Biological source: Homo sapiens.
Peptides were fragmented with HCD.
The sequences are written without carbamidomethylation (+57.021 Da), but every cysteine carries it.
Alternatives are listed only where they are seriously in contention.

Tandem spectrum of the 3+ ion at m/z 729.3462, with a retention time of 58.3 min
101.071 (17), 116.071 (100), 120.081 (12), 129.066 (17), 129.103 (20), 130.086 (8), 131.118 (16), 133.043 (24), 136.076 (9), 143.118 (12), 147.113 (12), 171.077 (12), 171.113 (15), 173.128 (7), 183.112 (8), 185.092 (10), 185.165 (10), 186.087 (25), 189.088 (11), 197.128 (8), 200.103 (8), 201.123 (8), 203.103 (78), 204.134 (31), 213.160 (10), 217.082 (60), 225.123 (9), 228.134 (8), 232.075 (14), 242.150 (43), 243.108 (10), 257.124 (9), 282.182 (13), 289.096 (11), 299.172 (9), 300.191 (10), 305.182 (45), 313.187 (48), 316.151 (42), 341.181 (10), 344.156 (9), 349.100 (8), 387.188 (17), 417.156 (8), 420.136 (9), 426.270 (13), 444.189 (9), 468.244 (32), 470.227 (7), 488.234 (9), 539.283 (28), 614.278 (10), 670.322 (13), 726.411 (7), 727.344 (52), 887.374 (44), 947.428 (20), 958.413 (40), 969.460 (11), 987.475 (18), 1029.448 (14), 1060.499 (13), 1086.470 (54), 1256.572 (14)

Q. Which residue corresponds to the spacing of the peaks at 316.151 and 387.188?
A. The separation is 71.037, consistent with alanine (A) at residue mass 71.037.

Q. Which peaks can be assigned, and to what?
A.
ion	m/z
b_2+	217.082
y_11+	1086.470
y_7+	727.344
int. LGAA	313.187
y_3+	305.182
y_8+	887.374
int. LGA	242.150
b_3+	316.151
y_9+	958.413
y_4+	468.244
y_2+	204.134
y_5+	539.283
int. GQ	186.087
immonium C(cam)	133.043
y_1-H2O+	129.103
b_11+	987.475
immonium Q	101.071
int. GA	129.066
b_4+	387.188
int. VA	171.113
int. AC	232.075
y_10+	1029.448
y_13+	1256.572
y_6+	670.322
y_1+	147.113
int. VA-CO	143.118
a_2+	189.088
b_11-H2O+	969.460
int. ACG	289.096
int. GQG	243.108
b_7-H2O+	614.278
int. LGQ	299.172
y_8++	444.189
immonium Y	136.076
int. ACGM	420.136
b_5+	488.234
int. SL	201.123
int. GAA	200.103
int. CGM	349.100
y_1-NH3+	130.086
int. GLG	228.134
int. SL-H2O	183.112
int. SL-CO	173.128
b_5-H2O+	470.227

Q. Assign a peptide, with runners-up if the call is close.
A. TDVATGSLGQGLGAACGMAYTGK (prob. 0.99)

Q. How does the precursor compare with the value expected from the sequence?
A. Theoretical m/z = 729.3454, thus error = +1.1 ppm.